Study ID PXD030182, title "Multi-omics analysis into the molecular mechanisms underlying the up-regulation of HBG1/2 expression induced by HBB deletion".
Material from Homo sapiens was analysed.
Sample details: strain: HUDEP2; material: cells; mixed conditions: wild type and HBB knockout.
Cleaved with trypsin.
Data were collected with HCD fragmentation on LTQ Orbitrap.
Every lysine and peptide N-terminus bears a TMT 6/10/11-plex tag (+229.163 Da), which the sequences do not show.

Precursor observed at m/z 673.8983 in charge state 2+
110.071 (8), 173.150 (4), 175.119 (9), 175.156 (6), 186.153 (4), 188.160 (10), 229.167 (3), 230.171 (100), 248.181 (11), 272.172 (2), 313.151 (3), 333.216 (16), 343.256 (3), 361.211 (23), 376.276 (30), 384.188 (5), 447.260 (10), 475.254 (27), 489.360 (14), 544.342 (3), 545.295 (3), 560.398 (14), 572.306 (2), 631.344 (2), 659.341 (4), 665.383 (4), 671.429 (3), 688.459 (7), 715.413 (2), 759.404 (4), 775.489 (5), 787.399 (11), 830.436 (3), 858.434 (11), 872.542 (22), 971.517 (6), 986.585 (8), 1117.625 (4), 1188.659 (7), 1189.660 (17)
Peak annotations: 376.276 y1; 489.360 y2; 560.398 y3; 688.459 y4; 775.489 y5; 872.542 y6; 986.585 y7; 361.211 b1; 475.254 b2; 572.306 b3; 659.341 b4; 787.399 b5; 858.434 b6; 971.517 b7; 671.429 y4-NH3; 333.216 a1; 447.260 a2; 631.344 a4; 759.404 a5; 830.436 a6; 665.383 p-NH3++; 313.151 int. PSQ; 384.188 int. PSQA; 230.171 tag ion
Matches:
- MNPSQALK 99%
Mods: only the fixed ones | Chemical formula: C53[13C]8H105N13[15N]2O16S | Calculated monoisotopic mass: 1345.7794 Da | Matched intensity: 77% | Protein: Integrator complex subunit 2 (INTS2, Q9H0H0) | Location: 256-263 | Organism: Homo sapiens | Measured neutral mass: 1345.782 Da